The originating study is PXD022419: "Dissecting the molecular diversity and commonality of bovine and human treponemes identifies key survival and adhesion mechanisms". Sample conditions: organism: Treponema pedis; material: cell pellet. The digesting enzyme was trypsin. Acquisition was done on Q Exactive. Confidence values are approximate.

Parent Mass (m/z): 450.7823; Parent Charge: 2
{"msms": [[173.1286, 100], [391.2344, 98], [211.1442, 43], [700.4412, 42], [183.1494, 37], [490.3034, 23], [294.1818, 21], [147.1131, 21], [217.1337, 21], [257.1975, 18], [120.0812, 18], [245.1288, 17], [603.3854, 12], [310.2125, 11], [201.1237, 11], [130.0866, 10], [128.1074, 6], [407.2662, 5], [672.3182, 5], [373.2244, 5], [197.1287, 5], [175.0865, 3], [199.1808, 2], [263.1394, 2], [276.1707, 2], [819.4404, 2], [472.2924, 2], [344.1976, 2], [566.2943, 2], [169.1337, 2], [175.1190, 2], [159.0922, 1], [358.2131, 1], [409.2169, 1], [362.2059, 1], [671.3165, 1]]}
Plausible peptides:
1. SLPLVPFK (near certain)
Formula: C45H73N9O10 | Monoisotopic mass: 899.5480 Da | Share of listed intensity explained: 91% | Bonds covered: 7 of 7 | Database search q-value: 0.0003 | Source protein: Oligoendopeptidase F (TPE_0617, S5ZYI4) | Residues: 9-16 | Measured neutral mass: 899.550 Da | Residues whose order the peaks leave open: none
Ions assigned: 147.1131 (y1); 294.1818 (y2); 391.2344 (y3); 490.3034 (y4); 603.3854 (y5); 700.4412 (y6); 407.2662 (y7²⁺); 201.1237 (b2); 130.0866 (y1-NH3); 276.1707 (y2-H2O); 373.2244 (y3-H2O); 472.2924 (y4-H2O); 173.1286 (a2); 169.1337 (internal VP-CO); 183.1494 (internal LP-CO); 197.1287 (internal VP); 211.1442 (internal LP); 217.1337 (internal PF-CO); 245.1288 (internal PF); 310.2125 (internal PLV); 344.1976 (internal VPF); 120.0812 (imm(F))